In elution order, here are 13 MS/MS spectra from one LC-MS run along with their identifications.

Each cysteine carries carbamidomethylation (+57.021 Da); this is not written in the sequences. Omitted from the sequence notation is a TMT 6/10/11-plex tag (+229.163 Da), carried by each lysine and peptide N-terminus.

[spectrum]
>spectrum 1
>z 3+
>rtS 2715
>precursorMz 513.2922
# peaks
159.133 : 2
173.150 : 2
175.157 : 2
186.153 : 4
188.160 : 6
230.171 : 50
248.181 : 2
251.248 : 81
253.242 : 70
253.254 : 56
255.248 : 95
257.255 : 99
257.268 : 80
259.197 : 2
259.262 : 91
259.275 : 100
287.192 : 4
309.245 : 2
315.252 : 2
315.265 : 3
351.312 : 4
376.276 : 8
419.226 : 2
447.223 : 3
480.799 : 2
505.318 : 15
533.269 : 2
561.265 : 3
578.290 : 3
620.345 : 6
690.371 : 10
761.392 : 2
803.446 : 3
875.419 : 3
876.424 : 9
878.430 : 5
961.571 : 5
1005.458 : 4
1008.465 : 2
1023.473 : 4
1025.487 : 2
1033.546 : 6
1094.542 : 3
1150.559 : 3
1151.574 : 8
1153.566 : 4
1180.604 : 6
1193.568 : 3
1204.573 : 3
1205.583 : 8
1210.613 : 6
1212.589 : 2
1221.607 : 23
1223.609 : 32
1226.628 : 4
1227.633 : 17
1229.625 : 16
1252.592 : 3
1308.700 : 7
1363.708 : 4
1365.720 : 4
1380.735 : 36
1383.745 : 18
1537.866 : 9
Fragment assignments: y1 = 376.276; y2 = 505.318; y3 = 620.345; b1 = 287.192; b2 = 447.223; b3 = 561.265; b5 = 1033.546; a1 = 259.197; a2 = 419.226; a3 = 533.269; parent = 1537.866; whole tag = 230.171
First choice: GCNKDEK
Confidence: strong

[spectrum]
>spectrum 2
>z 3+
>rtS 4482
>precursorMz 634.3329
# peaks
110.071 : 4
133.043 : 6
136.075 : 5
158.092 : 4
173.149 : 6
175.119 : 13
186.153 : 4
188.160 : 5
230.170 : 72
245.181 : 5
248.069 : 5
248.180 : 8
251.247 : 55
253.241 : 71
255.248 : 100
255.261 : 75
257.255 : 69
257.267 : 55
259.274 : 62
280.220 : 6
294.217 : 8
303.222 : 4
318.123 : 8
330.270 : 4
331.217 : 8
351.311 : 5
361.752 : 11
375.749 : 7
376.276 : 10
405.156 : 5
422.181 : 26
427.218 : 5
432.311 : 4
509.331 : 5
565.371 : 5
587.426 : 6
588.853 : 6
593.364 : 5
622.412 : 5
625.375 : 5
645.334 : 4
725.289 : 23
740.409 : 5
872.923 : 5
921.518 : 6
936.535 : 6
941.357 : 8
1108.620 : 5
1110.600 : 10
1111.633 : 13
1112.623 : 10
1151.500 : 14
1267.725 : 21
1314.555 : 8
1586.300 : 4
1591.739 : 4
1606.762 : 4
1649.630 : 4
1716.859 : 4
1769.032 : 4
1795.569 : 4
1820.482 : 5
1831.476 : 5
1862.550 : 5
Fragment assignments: y1 = 175.119; y3 = 422.181; y6 = 725.289; y8 = 941.357; y10 = 1151.500; y11 = 1314.555; b1 = 587.426; b1++ = 294.217; b2++ = 375.749; b6++ = 588.853; b9++ = 740.409; y1-NH3 = 158.092; y2-NH3 = 318.123; y3-NH3 = 405.156; C(cam) immonium = 133.043; Y immonium = 136.075; whole tag = 230.170
First choice: KYPLTDTSDSCR
Confidence: very strong

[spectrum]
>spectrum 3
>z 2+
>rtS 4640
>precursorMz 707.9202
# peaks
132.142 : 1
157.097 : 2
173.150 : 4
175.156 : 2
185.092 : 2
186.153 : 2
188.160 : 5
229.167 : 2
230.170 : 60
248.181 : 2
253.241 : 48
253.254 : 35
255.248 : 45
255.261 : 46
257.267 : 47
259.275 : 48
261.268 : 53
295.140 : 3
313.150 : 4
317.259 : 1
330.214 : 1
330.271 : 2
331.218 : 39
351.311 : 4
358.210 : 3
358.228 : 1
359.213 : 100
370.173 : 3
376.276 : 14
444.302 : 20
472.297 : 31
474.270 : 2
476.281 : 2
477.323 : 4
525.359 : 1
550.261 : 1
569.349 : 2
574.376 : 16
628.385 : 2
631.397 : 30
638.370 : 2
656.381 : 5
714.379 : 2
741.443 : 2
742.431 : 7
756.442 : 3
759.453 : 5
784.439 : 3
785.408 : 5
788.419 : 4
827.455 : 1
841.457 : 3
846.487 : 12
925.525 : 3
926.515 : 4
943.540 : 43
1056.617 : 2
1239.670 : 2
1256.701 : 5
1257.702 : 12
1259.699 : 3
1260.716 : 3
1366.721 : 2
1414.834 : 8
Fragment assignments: y1 = 376.276; y2 = 477.323; y3 = 574.376; y4 = 631.397; y5 = 759.453; y6 = 846.487; y7 = 943.540; y8 = 1056.617; b1 = 359.213; b2 = 472.297; b3 = 569.349; b4 = 656.381; b5 = 784.439; b6 = 841.457; y5-H2O = 741.443; y5-NH3 = 742.431; y7-H2O = 925.525; y7-NH3 = 926.515; b4-H2O = 638.370; a1 = 331.218; a2 = 444.302; a4 = 628.385; a5 = 756.442; parent = 1414.834; internal-PS-CO = 157.097; internal-PS = 185.092; internal-PSQ-H2O = 295.140; internal-PSQ = 313.150; internal-PSQG = 370.173; whole tag = 230.170
First choice: EIPSQGPTK
Confidence: very strong

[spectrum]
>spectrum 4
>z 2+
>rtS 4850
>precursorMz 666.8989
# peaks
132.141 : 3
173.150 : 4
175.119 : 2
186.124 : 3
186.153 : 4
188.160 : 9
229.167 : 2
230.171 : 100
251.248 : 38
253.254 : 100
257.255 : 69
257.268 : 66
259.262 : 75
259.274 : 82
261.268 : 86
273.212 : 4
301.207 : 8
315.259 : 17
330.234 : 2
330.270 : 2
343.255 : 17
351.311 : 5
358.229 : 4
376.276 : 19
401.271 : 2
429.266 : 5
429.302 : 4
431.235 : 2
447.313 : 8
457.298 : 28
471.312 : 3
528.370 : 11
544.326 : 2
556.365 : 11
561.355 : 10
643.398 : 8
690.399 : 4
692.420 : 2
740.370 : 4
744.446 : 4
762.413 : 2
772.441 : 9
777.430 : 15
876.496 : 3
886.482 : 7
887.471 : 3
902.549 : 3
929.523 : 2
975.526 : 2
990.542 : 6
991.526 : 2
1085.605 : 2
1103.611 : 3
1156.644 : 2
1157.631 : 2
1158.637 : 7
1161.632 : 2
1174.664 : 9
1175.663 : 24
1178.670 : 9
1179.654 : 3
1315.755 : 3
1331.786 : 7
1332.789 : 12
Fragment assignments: y1 = 376.276; y2 = 447.313; y3 = 561.355; y4 = 690.399; y5 = 777.430; y6 = 876.496; y7 = 990.542; b1 = 343.255; b2 = 457.298; b3 = 556.365; b4 = 643.398; b5 = 772.441; b6 = 886.482; y3-NH3 = 544.326; a1 = 315.259; a2 = 429.302; a3 = 528.370; a5 = 744.446; parent = 1332.789; whole tag = 230.171
First choice: LNVSENAK
Confidence: very strong

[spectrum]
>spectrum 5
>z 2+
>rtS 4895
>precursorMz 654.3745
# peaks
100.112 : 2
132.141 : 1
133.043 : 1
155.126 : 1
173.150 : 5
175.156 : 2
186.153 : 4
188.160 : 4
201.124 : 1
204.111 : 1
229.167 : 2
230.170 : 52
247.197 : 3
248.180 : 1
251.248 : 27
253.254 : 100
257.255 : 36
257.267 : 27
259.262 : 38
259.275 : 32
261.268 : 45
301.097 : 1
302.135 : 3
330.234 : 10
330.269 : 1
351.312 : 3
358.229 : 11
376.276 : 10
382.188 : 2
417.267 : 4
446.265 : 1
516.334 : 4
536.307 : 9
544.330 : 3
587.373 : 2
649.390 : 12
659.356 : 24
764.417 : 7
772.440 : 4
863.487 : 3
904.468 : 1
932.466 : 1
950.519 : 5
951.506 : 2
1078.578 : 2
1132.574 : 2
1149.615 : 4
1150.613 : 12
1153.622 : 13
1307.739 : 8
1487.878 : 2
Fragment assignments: y1 = 376.276; y2 = 536.307; y3 = 649.390; y4 = 764.417; y5 = 863.487; y6 = 950.519; b1 = 358.229; b3 = 544.330; b4 = 659.356; b5 = 772.440; b6 = 932.466; a1 = 330.234; a2 = 417.267; a3 = 516.334; parent = 1307.739; C(cam) immonium = 133.043; whole tag = 230.170
First choice: QSVDLCK
Confidence: very strong

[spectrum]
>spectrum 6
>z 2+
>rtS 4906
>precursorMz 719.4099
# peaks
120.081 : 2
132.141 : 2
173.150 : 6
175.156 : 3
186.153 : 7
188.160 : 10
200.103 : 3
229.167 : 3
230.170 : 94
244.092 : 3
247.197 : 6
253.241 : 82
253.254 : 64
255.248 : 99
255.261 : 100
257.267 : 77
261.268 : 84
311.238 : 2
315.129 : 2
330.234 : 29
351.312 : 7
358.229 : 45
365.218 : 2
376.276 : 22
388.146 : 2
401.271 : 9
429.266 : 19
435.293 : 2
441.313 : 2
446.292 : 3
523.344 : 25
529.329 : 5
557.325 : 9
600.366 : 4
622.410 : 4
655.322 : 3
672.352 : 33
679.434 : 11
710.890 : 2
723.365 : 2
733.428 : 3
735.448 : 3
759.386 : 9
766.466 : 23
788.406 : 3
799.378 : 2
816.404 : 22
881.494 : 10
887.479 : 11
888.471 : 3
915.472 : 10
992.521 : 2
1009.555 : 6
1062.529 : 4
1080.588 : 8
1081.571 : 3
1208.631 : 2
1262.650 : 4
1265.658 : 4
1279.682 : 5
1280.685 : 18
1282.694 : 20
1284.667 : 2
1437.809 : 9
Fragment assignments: y1 = 376.276; y2 = 523.344; y3 = 622.410; y4 = 679.434; y5 = 766.466; y6 = 881.494; y7 = 1009.555; y8 = 1080.588; b1 = 358.229; b2 = 429.266; b3 = 557.325; b4 = 672.352; b5 = 759.386; b6 = 816.404; b7 = 915.472; y7-NH3 = 992.521; b4-NH3 = 655.322; b6-NH3 = 799.378; a1 = 330.234; a2 = 401.271; a3 = 529.329; a6 = 788.406; a7 = 887.479; parent-NH3++ = 710.890; parent = 1437.809; internal-AQD = 315.129; internal-QDSG = 388.146; F immonium = 120.081; whole tag = 230.170
First choice: QAQDSGVFK
Confidence: very strong

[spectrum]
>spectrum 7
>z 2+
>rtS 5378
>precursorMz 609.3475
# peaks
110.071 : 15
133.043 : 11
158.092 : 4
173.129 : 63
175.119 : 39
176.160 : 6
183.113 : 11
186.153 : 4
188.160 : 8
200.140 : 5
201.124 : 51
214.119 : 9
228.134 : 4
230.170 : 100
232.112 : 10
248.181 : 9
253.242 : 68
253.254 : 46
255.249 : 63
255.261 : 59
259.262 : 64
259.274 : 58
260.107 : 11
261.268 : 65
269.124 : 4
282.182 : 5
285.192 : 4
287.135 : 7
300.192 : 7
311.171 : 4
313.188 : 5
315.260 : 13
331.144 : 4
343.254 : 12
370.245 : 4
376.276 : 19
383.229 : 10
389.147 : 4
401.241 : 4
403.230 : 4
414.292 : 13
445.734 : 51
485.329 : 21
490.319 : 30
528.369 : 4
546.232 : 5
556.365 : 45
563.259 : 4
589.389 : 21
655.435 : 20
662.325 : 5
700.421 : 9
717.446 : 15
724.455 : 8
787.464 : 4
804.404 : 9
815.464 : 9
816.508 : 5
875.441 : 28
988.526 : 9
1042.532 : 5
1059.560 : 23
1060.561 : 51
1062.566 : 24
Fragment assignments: y1 = 175.119; y3 = 403.230; y4 = 563.259; y5 = 662.325; y7 = 804.404; y8 = 875.441; b1 = 343.254; b2 = 414.292; b3 = 485.329; b4 = 556.365; b5 = 655.435; b6 = 815.464; y1-NH3 = 158.092; y2-NH3 = 287.135; y4-NH3 = 546.232; a1 = 315.260; a4 = 528.369; a6 = 787.464; C(cam) immonium = 133.043; whole tag = 230.170
First choice: IAAAVCVER
Confidence: very strong

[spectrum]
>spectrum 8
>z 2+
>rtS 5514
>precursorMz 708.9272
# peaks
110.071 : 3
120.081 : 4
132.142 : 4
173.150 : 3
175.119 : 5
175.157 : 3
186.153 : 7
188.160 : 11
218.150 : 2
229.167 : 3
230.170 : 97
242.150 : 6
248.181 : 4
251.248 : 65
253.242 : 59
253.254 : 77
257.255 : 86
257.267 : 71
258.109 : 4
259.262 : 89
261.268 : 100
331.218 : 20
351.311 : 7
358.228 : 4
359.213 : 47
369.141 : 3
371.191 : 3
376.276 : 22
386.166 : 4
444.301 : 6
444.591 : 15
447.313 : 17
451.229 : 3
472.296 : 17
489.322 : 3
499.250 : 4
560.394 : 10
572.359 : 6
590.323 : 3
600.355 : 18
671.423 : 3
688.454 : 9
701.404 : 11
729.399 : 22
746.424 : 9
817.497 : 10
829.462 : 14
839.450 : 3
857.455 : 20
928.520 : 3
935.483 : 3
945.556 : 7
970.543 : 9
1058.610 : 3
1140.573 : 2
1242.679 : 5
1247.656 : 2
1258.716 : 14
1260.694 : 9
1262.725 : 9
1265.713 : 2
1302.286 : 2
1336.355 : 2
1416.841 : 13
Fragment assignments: y1 = 376.276; y2 = 447.313; y3 = 560.394; y4 = 688.454; y5 = 817.497; y6 = 945.556; b1 = 359.213; b2 = 472.296; b3 = 600.355; b4 = 729.399; b5 = 857.455; b6 = 970.543; y4-NH3 = 671.423; b5-H2O = 839.450; a1 = 331.218; a2 = 444.301; a3 = 572.359; a4 = 701.404; a5 = 829.462; parent = 1416.841; internal-LQE = 371.191; internal-QEQ = 386.166; internal-LQEQ = 499.250; whole tag = 230.170
First choice: ELQEQLAK
Confidence: very strong

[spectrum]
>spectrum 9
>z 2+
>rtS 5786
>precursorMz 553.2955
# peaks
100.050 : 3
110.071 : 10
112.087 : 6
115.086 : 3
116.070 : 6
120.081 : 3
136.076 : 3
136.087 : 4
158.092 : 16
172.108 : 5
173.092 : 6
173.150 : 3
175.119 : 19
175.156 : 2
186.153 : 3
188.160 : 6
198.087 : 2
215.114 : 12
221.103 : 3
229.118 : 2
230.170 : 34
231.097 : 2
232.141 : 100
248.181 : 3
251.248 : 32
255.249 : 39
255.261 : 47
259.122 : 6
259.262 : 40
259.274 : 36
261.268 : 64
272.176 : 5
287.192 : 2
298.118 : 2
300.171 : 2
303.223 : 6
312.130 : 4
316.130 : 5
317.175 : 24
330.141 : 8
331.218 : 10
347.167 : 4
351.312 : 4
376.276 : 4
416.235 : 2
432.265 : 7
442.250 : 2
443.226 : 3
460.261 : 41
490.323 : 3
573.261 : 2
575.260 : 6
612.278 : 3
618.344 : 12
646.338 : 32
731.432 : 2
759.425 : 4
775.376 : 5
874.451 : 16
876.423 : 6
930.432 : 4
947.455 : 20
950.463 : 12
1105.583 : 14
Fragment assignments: y1 = 175.119; y2 = 232.141; y3 = 347.167; y6 = 775.376; b1 = 331.218; b2 = 460.261; b3 = 646.338; b4 = 759.425; b5 = 874.451; y1-NH3 = 158.092; y2-NH3 = 215.114; y3-NH3 = 330.141; y4-NH3 = 443.226; b2-H2O = 442.250; a1 = 303.223; a2 = 432.265; a3 = 618.344; a4 = 731.432; parent = 1105.583; R-NH3 immonium = 112.087; whole tag = 230.170
First choice: TEWLDGR
Confidence: very strong

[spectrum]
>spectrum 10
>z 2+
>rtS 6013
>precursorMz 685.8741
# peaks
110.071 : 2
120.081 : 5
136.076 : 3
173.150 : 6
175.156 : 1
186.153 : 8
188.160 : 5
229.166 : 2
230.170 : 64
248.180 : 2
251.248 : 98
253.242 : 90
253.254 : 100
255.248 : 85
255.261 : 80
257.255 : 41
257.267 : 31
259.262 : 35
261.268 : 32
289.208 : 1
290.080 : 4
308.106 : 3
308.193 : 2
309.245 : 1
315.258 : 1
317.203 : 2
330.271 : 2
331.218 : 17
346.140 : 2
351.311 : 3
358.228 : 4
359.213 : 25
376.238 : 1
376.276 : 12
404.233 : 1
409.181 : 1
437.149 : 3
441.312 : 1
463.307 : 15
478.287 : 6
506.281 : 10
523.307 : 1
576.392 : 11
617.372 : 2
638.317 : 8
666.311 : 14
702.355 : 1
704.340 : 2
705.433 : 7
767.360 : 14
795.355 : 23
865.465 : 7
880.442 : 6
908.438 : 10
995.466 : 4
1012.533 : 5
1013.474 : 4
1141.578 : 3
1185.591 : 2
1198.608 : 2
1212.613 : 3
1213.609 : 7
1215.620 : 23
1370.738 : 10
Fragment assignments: y1 = 376.276; y2 = 463.307; y3 = 576.392; y4 = 705.433; y5 = 865.465; y6 = 1012.533; b1 = 359.213; b2 = 506.281; b3 = 666.311; b4 = 795.355; b5 = 908.438; b6 = 995.466; a1 = 331.218; a2 = 478.287; a3 = 638.317; a4 = 767.360; a5 = 880.442; parent = 1370.738; F immonium = 120.081; whole tag = 230.170
First choice: EFCELSK
Confidence: very strong

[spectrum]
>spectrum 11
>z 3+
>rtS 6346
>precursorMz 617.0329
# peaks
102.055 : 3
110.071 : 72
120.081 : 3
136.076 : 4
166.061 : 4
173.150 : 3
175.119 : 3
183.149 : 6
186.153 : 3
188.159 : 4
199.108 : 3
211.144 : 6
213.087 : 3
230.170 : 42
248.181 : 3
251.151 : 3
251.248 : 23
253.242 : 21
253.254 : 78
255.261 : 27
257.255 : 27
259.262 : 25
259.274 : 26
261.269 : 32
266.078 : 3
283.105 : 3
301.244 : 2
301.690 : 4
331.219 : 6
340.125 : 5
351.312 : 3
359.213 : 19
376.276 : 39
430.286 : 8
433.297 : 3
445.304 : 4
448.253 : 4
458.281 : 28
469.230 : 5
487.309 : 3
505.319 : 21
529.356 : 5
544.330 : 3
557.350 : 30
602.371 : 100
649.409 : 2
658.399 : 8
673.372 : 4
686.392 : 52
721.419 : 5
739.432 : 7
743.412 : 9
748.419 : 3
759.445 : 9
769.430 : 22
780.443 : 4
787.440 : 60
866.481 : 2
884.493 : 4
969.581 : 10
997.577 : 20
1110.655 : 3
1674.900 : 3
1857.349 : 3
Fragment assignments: y1 = 376.276; y2 = 505.319; y3 = 602.371; y3++ = 301.690; y4 = 739.432; b1 = 359.213; b2 = 458.281; b3 = 557.350; b4 = 686.392; b5 = 787.440; b6 = 884.493; b7 = 997.577; b8 = 1110.655; y2-H2O = 487.309; y4-H2O = 721.419; b5-H2O = 769.430; b6-H2O = 866.481; a1 = 331.219; a2 = 430.286; a3 = 529.356; a4 = 658.399; a5 = 759.445; a7 = 969.581; internal-PL-CO = 183.149; internal-TP = 199.108; internal-PL = 211.144; internal-LH = 251.151; E immonium = 102.055; H immonium = 110.071; whole tag = 230.170
First choice: EVVETPLLHPEK
Confidence: very strong

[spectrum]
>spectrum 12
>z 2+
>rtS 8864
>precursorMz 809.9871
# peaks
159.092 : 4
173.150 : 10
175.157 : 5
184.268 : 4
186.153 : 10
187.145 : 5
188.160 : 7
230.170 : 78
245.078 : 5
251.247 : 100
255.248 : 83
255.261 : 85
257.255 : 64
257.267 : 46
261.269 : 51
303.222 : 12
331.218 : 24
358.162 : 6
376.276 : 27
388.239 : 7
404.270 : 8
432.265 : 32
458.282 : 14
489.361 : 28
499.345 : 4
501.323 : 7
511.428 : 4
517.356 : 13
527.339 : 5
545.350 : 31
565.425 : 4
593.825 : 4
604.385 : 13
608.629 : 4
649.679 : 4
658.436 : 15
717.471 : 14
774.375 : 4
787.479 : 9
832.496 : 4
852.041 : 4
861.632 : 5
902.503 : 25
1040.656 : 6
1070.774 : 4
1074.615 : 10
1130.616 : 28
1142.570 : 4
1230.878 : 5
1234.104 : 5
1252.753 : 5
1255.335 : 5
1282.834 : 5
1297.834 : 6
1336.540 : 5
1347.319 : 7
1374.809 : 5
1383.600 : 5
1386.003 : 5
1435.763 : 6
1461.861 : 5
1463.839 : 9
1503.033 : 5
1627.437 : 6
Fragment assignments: y1 = 376.276; y2 = 489.361; y3 = 604.385; y4 = 717.471; y5 = 832.496; y7 = 1074.615; b1 = 331.218; b2 = 432.265; b3 = 545.350; b4 = 658.436; b5 = 787.479; b6 = 902.503; b8 = 1130.616; b3-H2O = 527.339; a1 = 303.222; a2 = 404.270; a3 = 517.356; internal-LED = 358.162; whole tag = 230.170
First choice: TTILEDIDIK
Confidence: very strong

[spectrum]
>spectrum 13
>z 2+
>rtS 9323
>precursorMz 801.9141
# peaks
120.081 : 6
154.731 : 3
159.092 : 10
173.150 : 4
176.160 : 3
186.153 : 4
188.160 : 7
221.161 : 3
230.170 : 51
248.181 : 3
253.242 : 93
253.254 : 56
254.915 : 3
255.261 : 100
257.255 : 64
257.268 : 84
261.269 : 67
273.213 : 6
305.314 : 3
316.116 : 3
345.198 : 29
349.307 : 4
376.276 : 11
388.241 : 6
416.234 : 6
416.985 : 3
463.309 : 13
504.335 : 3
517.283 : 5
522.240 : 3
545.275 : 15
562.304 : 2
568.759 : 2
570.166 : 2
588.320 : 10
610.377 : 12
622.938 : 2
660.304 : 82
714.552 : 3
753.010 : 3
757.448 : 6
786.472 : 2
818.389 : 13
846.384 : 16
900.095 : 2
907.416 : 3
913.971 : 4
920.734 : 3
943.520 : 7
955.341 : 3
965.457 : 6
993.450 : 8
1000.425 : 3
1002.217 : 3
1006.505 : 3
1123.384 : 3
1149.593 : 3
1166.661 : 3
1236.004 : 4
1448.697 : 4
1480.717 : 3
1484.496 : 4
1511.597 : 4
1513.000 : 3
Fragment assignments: y1 = 376.276; y2 = 463.309; y3 = 610.377; y4 = 757.448; y5 = 943.520; b1 = 345.198; b2 = 416.234; b3 = 545.275; b4 = 660.304; b5 = 846.384; b6 = 993.450; a2 = 388.241; a3 = 517.283; a5 = 818.389; a6 = 965.457; internal-AED = 316.116; F immonium = 120.081; W immonium = 159.092; whole tag = 230.170
First choice: DAEDWFFSK
Confidence: very strong

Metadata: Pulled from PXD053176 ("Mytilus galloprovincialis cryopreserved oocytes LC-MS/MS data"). The sample material stems from Mytilus galloprovincialis. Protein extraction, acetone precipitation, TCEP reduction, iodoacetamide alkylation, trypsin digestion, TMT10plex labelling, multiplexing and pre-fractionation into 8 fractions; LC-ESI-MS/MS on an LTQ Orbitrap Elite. Recorded for this sample: material: oocytes; multiplexed conditions: seawater control, DMSO 1.5 M, ethylene glycol 1.5 M, each cryoprotectant with flash freezing or monitored slow freezing; fraction: 4. The protease used was trypsin. Spectra from LTQ Orbitrap Elite.